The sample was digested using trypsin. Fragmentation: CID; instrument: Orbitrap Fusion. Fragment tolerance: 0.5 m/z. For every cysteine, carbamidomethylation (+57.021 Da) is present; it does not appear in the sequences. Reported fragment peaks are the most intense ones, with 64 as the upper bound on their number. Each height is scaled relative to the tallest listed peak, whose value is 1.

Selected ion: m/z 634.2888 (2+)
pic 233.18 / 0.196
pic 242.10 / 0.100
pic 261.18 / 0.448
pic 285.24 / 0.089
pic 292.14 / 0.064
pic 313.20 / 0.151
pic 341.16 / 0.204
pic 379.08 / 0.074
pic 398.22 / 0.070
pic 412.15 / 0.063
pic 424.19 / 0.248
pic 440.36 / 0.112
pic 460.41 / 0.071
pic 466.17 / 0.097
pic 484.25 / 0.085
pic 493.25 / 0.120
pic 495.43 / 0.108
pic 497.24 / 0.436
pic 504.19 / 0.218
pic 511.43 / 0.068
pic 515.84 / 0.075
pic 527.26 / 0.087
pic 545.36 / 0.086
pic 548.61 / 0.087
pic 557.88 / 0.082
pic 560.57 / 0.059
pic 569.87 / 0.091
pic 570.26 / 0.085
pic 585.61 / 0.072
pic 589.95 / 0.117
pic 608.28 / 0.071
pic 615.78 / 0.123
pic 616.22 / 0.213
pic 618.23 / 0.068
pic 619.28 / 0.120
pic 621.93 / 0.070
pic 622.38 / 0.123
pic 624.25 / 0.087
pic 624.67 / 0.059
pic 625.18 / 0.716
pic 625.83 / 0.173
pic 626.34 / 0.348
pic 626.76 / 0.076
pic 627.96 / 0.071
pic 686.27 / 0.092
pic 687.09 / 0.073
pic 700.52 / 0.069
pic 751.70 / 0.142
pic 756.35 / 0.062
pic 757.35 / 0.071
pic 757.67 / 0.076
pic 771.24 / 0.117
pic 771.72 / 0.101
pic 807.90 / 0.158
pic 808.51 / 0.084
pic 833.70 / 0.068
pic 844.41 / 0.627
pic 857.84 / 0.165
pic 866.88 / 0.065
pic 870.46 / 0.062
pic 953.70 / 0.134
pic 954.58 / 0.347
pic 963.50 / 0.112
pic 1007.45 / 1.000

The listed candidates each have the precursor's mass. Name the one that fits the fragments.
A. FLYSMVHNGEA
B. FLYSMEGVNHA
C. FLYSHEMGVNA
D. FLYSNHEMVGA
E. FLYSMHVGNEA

Candidate B. Matching b and y ions: 13 for A, 16 for B, 10 for C, 11 for D and 12 for E.

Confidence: very strong, 99%
Explained peaks: 233.18: a2, 261.18: b2, 341.16: y3, 379.08: y7++, 424.19: b3, 440.36: y4, 493.25: b4-H2O, 497.24: y5, 504.19: y9++, 589.95: b10++, 608.28: y6-H2O, 624.25: b5-H2O, 625.18: p-H2O++, 626.34: y6, 757.35: y7, 771.24: b6, 844.41: y8, 1007.45: y9